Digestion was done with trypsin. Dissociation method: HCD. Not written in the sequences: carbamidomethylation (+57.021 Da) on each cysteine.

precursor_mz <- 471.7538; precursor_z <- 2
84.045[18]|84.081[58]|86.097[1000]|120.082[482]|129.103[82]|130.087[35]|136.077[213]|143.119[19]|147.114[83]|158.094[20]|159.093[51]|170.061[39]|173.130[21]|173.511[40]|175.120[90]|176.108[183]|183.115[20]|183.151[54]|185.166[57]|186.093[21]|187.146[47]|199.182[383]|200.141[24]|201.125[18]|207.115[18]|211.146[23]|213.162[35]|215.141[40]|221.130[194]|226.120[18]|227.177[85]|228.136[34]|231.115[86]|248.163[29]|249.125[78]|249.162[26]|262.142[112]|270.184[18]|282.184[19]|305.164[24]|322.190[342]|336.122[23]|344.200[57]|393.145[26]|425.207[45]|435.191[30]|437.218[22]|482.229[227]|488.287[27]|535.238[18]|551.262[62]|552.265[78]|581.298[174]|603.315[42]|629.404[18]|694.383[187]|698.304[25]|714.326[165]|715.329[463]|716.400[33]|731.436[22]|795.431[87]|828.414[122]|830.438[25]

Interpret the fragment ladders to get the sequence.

The precursor sits at m/z 471.7538 with charge 2+, so the neutral mass is 941.493 Da.

y series | from C-terminus | start H2O + H+ (19.018):
y1 147.114: +128.096 = K
y2 262.142: +115.028 = D
y3 425.207: +163.065 = Y
y4 482.229: +57.022 = G
y5 581.298: +99.069 = V
y6 694.383: +113.085 = L/I
y7 795.431: +101.048 = T
Spacing between the final y ion and MH+: 147.07 = F

This spectrum was matched to FTLVGYDK, which has a computed mass of 941.486 Da. These steps cannot tell L from I.

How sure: secure, 99%
Peaks accounted for: immonium K-NH3 84.081 | immonium L/I 86.097 | immonium F 120.082 | y1-H2O 129.103 | y1-NH3 130.087 | immonium Y 136.077 | y1 147.114 | int(LV-CO) 185.166 | int(TL-CO) 187.146 | int(LV) 213.162 | int(TL) 215.141 | a2 221.130 | b2-H2O 231.115 | b2 249.125 | y2 262.142 | int(LVG) 270.184 | int(GYD) 336.122 | b3-H2O 344.200 | y3 425.207 | int(VGYD) 435.191 | y4 482.229 | y5 581.298 | y6 694.383 | y7 795.431